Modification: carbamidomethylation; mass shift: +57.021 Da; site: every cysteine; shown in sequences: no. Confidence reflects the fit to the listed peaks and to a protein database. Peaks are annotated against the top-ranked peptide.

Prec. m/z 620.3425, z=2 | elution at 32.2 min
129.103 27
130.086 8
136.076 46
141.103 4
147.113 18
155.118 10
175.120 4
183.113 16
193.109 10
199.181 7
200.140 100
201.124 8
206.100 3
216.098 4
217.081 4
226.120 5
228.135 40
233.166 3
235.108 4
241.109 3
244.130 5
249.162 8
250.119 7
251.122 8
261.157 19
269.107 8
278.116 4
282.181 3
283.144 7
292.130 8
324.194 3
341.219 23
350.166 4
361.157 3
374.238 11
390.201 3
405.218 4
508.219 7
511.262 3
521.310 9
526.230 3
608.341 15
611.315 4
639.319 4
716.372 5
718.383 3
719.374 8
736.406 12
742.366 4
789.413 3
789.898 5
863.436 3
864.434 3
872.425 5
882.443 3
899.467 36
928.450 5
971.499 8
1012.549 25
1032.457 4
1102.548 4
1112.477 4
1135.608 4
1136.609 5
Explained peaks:
147.113	y1 +K
261.157	y2 +N
374.238	y3 +I
521.310	y4 +F
608.341	y5 +S
736.406	y6 +Q
899.467	y7 +Y
1012.549	y8 +L
228.135	b2 +NL
341.219	b3 +L
719.374	b6 +YQS
129.103	y1-H2O
130.086	y1-NH3
244.130	y2-NH3
882.443	y7-NH3
324.194	b3-NH3
200.140	a2
216.098	int(QS)
235.108	int(SF)
292.130	int(YQ)
526.230	int(YQSF)
136.076	immonium Y
Proposed peptide: NLLYQSFINK (almost certain, 99%)
Molecular formula: C58H90N14O16
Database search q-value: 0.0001
Neutral mass: 1238.670 Da

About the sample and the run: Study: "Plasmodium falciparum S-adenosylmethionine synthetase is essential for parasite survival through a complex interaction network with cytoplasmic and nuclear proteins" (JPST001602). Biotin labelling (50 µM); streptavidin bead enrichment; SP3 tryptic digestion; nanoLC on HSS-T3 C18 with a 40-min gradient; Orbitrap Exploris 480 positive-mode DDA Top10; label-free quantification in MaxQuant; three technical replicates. Sample details: organism: Plasmodium falciparum; strain: NF54; extract: streptavidin pull-down of biotinylated proteins; method: nanoLC-MS/MS Orbitrap Exploris 480 DDA positive mode. enzyme=trypsin. Peptide fragmentation: HCD.